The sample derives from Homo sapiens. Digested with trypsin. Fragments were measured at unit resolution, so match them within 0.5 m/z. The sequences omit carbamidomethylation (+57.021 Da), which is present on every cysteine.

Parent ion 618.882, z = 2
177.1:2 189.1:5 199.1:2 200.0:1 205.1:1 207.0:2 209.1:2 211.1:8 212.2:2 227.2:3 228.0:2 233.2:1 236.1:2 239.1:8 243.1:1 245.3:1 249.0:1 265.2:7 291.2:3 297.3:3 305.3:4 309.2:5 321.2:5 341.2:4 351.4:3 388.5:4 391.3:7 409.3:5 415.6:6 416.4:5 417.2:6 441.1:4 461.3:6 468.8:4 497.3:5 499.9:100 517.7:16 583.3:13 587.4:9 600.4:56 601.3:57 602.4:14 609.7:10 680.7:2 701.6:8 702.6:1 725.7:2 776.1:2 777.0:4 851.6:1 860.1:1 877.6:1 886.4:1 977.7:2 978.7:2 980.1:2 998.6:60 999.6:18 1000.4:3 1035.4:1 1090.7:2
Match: [Delta:H(2)C(2)]-VLPSIVNEVLK
Reliability: favoured
Interpreted peaks: y6+ 701.6, y6++ 351.4, y9+ +PSI 998.6, y9++ 499.9, b2+ +[Delta:H(2)C(2)]-VL 239.1, y3-H2O+ 341.2, a2+ 211.1, p-H2O++ 609.7, y6+ M+1 702.6, y9+ M+1 999.6